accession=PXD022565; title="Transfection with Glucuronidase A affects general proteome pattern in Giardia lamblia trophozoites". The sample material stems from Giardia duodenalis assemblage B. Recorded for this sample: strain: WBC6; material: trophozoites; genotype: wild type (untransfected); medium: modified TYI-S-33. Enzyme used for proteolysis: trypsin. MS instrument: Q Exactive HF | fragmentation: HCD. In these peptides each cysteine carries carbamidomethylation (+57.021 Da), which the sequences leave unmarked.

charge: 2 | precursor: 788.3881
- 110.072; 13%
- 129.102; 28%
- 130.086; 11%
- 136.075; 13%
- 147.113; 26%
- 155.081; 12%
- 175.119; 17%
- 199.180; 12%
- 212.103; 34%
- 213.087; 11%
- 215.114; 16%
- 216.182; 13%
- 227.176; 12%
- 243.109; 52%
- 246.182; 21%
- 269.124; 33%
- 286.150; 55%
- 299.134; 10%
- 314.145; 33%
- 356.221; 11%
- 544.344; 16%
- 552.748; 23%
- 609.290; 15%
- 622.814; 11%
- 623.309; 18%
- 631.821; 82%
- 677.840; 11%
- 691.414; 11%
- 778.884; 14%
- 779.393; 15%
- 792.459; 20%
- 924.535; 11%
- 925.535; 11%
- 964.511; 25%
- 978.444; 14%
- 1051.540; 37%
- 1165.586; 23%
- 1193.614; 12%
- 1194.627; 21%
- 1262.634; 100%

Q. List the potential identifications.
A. AGGGAPNSGDTFGLQVK, probability 99%

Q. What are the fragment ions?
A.
1262.634,y12
631.821,y12++
286.150,a5
243.109,b4
1051.540,y10
212.103,int PN
314.145,b5
129.102,y1-H2O
147.113,y1
964.511,y9
1165.586,y11
246.182,y2
792.459,y7
623.309,y12-NH3++
215.114,a4
544.344,y5
130.086,y1-NH3
622.814,y12-H2O++
691.414,y6
299.134,int PNS

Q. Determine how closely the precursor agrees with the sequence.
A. Error in ppm: -4.6 (calculated m/z 788.3917).

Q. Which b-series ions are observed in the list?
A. b4 and b5.